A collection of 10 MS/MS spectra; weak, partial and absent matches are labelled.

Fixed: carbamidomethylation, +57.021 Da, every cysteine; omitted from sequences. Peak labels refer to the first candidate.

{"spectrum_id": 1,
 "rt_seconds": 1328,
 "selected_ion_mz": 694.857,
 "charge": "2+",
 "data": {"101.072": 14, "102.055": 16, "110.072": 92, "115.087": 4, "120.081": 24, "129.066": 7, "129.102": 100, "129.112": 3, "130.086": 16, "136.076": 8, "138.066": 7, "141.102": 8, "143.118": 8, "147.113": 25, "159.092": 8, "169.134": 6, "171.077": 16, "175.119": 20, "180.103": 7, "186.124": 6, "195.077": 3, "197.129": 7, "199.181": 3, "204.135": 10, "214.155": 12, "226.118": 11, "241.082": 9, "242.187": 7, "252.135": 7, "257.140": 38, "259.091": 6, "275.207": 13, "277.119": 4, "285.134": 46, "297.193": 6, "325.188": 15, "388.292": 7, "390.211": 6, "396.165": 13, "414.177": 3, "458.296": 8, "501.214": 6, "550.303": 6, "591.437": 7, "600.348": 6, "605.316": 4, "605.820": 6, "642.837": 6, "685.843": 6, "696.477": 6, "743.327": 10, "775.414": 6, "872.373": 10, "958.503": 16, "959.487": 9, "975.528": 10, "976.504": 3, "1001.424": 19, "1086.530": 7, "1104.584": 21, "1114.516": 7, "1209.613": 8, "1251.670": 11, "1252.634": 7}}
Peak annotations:
  147.113 y1 +K
  275.207 y2 +K
  388.292 y3 +L
  775.414 y6 +EEE
  975.528 y8 +SL
  1104.584 y9 +E
  1251.670 y10 +F
  285.134 b2 +HF
  414.177 b3 +E
  501.214 b4 +S
  743.327 b6 +LE
  872.373 b7 +E
  1001.424 b8 +E
  1114.516 b9 +L
  129.102 y1-H2O
  130.086 y1-NH3
  958.503 y8-NH3
  396.165 b3-H2O
  257.140 a2
  685.843 precursor-H2O++
  241.082 internal EE-H2O
  242.187 internal LK
  259.091 internal EE
  277.119 internal FE
  102.055 imm. E
  110.072 imm. H
  120.081 imm. F
Rank 1: HFESLEEELKK - 99%
Mods: none; Elemental formula: C62H97N15O21; Theoretical neutral mass: 1387.6983 Da; Share of listed intensity explained: 65%; Bond coverage: 10 of 10; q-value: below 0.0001

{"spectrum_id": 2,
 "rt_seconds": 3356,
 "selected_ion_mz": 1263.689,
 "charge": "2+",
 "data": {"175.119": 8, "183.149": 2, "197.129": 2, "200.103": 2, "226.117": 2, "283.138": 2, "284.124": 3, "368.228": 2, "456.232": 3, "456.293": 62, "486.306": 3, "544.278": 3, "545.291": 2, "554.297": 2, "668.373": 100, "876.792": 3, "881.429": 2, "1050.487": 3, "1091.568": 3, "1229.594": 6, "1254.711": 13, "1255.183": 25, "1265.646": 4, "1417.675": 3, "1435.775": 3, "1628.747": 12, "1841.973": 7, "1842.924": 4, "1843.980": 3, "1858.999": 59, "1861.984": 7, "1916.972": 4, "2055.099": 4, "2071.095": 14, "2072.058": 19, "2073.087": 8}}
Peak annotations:
  175.119 y1 +R
  456.293 y4 +API
  668.373 y6 +PD
  1435.775 y13
  1091.568 b10
  1858.999 b17
  2071.095 b19 +PD
  368.228 y3-NH3
  554.297 y5-NH3
  1841.973 b17-NH3
  1255.183 precursor-NH3++
  284.124 internal PDA
Rank 1: QLTSYVGSVRPLVTELDPDAPIR - 60%

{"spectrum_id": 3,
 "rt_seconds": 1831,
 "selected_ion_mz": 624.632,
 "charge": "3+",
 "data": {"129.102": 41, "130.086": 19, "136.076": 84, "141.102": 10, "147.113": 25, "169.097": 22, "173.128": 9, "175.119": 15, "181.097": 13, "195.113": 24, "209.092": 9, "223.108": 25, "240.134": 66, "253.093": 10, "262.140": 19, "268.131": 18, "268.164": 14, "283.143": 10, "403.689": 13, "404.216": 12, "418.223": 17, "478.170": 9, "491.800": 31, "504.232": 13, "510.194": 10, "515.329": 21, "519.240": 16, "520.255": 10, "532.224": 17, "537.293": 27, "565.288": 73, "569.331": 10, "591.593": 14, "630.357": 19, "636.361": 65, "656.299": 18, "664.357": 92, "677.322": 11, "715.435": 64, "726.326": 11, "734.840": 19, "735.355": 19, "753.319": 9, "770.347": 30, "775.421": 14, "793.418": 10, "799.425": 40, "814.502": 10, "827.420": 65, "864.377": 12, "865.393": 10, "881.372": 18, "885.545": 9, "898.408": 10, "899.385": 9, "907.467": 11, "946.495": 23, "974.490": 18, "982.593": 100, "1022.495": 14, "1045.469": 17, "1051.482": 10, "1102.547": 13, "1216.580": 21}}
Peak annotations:
  147.113 y1 +K
  262.140 y2 +D
  404.216 y4 +AA
  519.240 y5 +D
  656.299 y6 +H
  770.347 y7 +N
  898.408 y8 +Q
  1045.469 y9 +F
  418.223 b4
  565.288 b5 +F
  283.143 b5++
  664.357 b6 +V
  827.420 b7 +Y
  974.490 b8 +F
  1102.547 b9 +Q
  1216.580 b10 +N
  677.322 b11++ +H
  734.840 b12++ +D
  129.102 y1-H2O
  130.086 y1-NH3
  753.319 y7-NH3
  881.372 y8-NH3
  726.326 b12-NH3++
  537.293 a5
  636.361 a6
  799.425 a7
  946.495 a8
  253.093 internal HD
  136.076 imm. Y
Rank 1: RGFGFVYFQNHDAADK - 99%
Mods: none; Elemental formula: C86H118N24O24; Theoretical neutral mass: 1870.8751 Da; Share of listed intensity explained: 55%; Bond coverage: 11 of 15; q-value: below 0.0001

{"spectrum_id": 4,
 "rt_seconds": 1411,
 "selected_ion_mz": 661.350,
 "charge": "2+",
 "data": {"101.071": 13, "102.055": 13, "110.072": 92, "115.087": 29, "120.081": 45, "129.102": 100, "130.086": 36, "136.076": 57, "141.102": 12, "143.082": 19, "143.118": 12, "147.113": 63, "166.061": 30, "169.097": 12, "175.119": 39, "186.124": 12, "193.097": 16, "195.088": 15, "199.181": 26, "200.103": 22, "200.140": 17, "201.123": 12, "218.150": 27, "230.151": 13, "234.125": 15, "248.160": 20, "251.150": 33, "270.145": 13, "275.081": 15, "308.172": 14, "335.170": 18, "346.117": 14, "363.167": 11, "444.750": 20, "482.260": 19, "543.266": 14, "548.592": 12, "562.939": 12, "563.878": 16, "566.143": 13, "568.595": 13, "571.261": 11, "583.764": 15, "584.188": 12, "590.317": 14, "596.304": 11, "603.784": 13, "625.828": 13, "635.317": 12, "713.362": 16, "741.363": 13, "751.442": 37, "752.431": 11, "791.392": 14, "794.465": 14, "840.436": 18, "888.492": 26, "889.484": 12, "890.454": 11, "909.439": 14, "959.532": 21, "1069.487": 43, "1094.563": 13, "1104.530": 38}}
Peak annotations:
  147.113 y1 +K
  248.160 y2 +T
  482.260 y4 +FS
  751.442 y7 +GLV
  888.492 y8 +H
  444.750 y8++
  959.532 y9 +A
  590.317 y11++ +GY
  625.828 y12++ +A
  143.082 b2 +AA
  200.103 b3 +G
  363.167 b4 +Y
  571.261 b6 +AH
  741.363 b8 +GL
  840.436 b9 +V
  129.102 y1-H2O
  130.086 y1-NH3
  230.151 y2-H2O
  115.087 a2
  335.170 a4
  543.266 a6
  195.088 internal HG
  308.172 internal HGL
  110.072 imm. H
  120.081 imm. F
  136.076 imm. Y
Rank 1: AAGYAHGLVFSTK - 99%
Mods: none; Elemental formula: C61H92N16O17; Theoretical neutral mass: 1320.6826 Da; Share of listed intensity explained: 54%; Bond coverage: 10 of 12; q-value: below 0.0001

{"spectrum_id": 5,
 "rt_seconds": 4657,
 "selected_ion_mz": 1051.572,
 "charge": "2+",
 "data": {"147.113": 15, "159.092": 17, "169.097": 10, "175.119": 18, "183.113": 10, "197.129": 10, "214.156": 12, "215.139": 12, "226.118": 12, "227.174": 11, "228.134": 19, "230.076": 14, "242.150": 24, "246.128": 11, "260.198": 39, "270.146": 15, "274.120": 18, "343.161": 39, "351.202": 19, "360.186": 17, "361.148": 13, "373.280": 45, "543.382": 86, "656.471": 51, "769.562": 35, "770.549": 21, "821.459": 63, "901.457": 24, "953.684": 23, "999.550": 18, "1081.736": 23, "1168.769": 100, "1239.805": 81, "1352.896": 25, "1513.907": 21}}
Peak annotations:
  147.113 y1 +K
  260.198 y2 +L
  373.280 y3 +L
  543.382 y5 +GI
  656.471 y6 +L
  769.562 y7 +L
  953.684 y9 +AI
  1081.736 y10 +Q
  1168.769 y11 +S
  1239.805 y12 +A
  1352.896 y13 +L
  228.134 b2 +LN
  343.161 b3 +D
  227.174 internal IL
  230.076 internal ND
  246.128 internal CL-CO
  274.120 internal CL
Rank 1: LNDCSCLASQAILLGILLK - 99%
Mods: only the fixed ones; Elemental formula: C91H160N24O28S2; Theoretical neutral mass: 2101.1275 Da; Share of listed intensity explained: 66%; Bond coverage: 13 of 18; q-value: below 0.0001

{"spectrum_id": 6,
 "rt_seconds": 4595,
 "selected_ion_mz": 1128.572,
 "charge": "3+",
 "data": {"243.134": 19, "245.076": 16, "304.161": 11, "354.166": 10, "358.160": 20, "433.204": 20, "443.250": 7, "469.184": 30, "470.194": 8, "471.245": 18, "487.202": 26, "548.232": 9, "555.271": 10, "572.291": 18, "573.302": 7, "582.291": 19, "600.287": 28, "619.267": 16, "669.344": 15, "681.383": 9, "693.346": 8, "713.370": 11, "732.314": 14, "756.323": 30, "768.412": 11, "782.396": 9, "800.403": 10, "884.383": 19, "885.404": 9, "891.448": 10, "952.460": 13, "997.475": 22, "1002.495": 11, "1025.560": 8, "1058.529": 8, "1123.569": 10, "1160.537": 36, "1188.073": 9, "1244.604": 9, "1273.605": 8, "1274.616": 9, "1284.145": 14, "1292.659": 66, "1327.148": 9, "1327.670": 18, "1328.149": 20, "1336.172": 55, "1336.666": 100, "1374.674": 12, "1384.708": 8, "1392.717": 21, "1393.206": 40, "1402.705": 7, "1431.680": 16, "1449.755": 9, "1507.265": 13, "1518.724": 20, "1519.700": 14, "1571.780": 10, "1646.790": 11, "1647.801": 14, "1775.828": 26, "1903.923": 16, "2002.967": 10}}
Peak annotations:
  304.161 y2 +ER
  433.204 y3 +E
  548.232 y4 +D
  619.267 y5 +A
  756.323 y6 +H
  884.383 y7 +Q
  997.475 y8 +L
  1160.537 y9 +Y
  1273.605 y10 +I
  1374.674 y11 +T
  1431.680 y12 +G
  1518.724 y13 +S
  1646.790 y14 +Q
  1775.828 y15 +E
  1903.923 y16 +K
  952.460 y16++
  2002.967 y17 +V
  1058.529 y18++ +L
  1292.659 y22++
  1336.172 y23++ +S
  1392.717 y24++ +L
  243.134 b2 +EL
  487.202 b4 +ED
  600.287 b5 +L
  713.370 b6 +L
  800.403 b7 +S
  1284.145 y22-NH3++
  1327.148 y23-H2O++
  1327.670 y23-NH3++
  354.166 b3-H2O
  469.184 b4-H2O
  782.396 b7-H2O
  572.291 a5
  245.076 internal ED
  358.160 internal LED
  471.245 internal LEDL
  681.383 internal PLEELV
  1274.616 y10 M+1
  1336.666 y23++ M+1
  1393.206 y24++ M+1
  1647.801 y14 M+1
Rank 1: ELEDLLSPLEELVKEQSGTIYLQHADEER - 99%
Mods: none; Elemental formula: C147H235N37O54; Theoretical neutral mass: 3382.6780 Da; Share of listed intensity explained: 78%; Bond coverage: 22 of 28; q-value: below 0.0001

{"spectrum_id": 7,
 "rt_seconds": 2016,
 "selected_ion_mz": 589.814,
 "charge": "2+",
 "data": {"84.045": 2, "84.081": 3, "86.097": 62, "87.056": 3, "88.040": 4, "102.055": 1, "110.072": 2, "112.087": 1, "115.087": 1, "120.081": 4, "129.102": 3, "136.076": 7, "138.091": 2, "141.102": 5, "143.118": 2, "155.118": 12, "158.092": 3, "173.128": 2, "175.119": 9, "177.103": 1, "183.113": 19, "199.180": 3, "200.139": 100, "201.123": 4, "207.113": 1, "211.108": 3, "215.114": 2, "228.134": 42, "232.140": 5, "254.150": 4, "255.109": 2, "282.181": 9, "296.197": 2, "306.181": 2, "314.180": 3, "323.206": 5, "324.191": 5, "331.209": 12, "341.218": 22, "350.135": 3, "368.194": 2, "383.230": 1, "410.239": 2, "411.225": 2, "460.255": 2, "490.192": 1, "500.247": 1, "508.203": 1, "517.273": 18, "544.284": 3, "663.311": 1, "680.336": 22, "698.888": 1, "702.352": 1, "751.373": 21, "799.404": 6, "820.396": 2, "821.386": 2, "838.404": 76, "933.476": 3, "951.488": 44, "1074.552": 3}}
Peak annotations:
  175.119 y1 +R
  232.140 y2 +G
  331.209 y3 +V
  460.255 y4 +E
  517.273 y5 +G
  680.336 y6 +Y
  751.373 y7 +A
  838.404 y8 +S
  951.488 y9 +L
  228.134 b2 +NL
  341.218 b3 +L
  158.092 y1-NH3
  215.114 y2-NH3
  314.180 y3-NH3
  500.247 y5-NH3
  663.311 y6-NH3
  820.396 y8-H2O
  821.386 y8-NH3
  933.476 y9-H2O
  211.108 b2-NH3
  323.206 b3-H2O
  324.191 b3-NH3
  410.239 b4-H2O
  411.225 b4-NH3
  702.352 b7-NH3
  87.056 a1
  200.139 a2
  173.128 internal LS-CO
  183.113 internal LS-H2O
  201.123 internal LS
  350.135 internal YGE
  84.045 imm. E-H2O
  86.097 imm. L/I
  102.055 imm. E
  112.087 imm. R-NH3
  136.076 imm. Y
Rank 1: NLLSAYGEVGR - 99%
Mods: none; Elemental formula: C51H83N15O17; Theoretical neutral mass: 1177.6091 Da; Share of listed intensity explained: 87%; Bond coverage: 9 of 10; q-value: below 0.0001

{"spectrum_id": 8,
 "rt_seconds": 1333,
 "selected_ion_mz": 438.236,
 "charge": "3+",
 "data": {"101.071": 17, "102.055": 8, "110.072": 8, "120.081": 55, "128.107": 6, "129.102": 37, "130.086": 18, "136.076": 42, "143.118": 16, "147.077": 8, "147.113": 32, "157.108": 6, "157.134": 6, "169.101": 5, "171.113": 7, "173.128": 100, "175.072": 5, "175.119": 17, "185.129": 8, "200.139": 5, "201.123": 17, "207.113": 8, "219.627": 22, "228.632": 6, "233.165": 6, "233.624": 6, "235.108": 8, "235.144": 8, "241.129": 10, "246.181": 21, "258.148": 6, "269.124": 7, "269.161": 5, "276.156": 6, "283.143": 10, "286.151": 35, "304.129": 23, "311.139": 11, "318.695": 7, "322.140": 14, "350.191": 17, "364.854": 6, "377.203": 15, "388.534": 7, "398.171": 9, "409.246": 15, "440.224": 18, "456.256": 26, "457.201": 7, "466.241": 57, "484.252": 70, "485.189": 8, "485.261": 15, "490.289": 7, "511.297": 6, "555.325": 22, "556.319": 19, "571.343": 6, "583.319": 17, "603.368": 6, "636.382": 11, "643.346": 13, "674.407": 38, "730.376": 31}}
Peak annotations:
  147.113 y1 +K
  246.181 y2 +V
  409.246 y3 +Y
  556.319 y4 +F
  643.346 y5 +S
  730.376 y6 +S
  286.151 b2 +RE
  484.252 b4 +PT
  583.319 b5 +V
  129.102 y1-H2O
  130.086 y1-NH3
  269.124 b2-NH3
  466.241 b4-H2O
  233.624 b4-H2O++
  456.256 a4
  555.325 a5
  147.077 internal SS-CO
  173.128 internal TV-CO
  175.072 internal SS
  201.123 internal TV
  207.113 internal SF-CO
  235.108 internal SF
  283.143 internal FY-CO
  304.129 internal SSF-H2O
  311.139 internal FY
  322.140 internal SSF
  398.171 internal SFY
  102.055 imm. E
  120.081 imm. F
  136.076 imm. Y
Rank 1: REPTVSSFYVK - 99%
Mods: none; Elemental formula: C60H93N15O18; Theoretical neutral mass: 1311.6823 Da; Share of listed intensity explained: 68%; Bond coverage: 8 of 10; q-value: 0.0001

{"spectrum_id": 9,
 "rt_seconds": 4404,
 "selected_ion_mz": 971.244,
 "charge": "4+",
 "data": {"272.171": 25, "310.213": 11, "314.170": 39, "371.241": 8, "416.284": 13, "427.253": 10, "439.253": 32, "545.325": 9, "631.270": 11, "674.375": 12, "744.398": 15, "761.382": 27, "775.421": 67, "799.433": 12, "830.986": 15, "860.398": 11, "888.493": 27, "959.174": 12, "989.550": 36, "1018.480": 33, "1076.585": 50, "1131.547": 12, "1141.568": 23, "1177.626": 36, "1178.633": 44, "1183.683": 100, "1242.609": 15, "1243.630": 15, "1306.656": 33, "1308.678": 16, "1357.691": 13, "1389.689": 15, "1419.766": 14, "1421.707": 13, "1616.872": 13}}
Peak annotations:
  416.284 y4
  545.325 y5 +E
  674.375 y6 +E
  775.421 y7 +T
  888.493 y8 +L
  989.550 y9 +T
  1076.585 y10 +S
  1177.626 y11 +T
  1306.656 y12 +E
  1419.766 y13 +I
  314.170 b3 +IAE
  427.253 b4 +L
  1242.609 b11
  1389.689 b12 +F
  799.433 y15-H2O++
  310.213 internal PVI
  439.253 internal PVIE
  1178.633 y11 M+1
Rank 1: IAELSEDDQKIFTDLQSEGFPVIETSTLTEEGVIK - 90%
Mods: none; Elemental formula: C171H273N39O63; Theoretical neutral mass: 3880.9357 Da; Share of listed intensity explained: 57%; Bond coverage: 14 of 34; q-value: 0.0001

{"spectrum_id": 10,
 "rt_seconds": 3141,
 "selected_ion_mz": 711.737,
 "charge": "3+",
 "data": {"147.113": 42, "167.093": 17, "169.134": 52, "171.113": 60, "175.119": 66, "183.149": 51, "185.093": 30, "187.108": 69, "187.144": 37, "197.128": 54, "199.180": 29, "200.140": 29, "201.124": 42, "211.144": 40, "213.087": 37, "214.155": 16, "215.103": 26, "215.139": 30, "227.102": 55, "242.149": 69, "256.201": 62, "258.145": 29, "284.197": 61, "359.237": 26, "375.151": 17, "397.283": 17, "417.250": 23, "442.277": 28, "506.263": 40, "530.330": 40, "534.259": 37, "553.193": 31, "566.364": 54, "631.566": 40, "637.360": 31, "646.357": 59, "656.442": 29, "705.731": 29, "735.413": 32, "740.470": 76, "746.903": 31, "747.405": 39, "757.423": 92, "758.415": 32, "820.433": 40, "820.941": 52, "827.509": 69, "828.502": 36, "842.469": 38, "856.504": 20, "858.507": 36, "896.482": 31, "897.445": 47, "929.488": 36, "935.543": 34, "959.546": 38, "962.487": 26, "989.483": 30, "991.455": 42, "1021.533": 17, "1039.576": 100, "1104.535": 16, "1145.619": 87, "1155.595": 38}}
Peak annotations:
  175.119 y1 +R
  359.237 y3 +IA
  656.442 y6 +LAI
  858.507 y8 +SD
  959.546 y9 +T
  1145.619 y11 +DA
  637.360 y12++ +K
  735.413 y14++ +PV
  534.259 b5-NH3
  646.357 b6-H2O
  842.469 b8-H2O
  705.731 precursor-H2O+++
Rank 1: QPEPVIPVKDATSDLAIIAR - 90%
Mods: none; Elemental formula: C95H161N25O30; Theoretical neutral mass: 2132.1841 Da; Share of listed intensity explained: 19%; Bond coverage: 8 of 19; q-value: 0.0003

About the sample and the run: This sample is of Homo sapiens origin. Recorded for this sample: strain: HEK293T; material: cells; treatment: paclitaxel (mitotic arrest); time: mitosis; medium: DMEM with 10% fetal bovine serum; extract: anti-FLAG immunoprecipitation, in-gel digest. The proteins underwent trypsin digestion. Note that the data were acquired on Q Exactive HF with HCD fragmentation.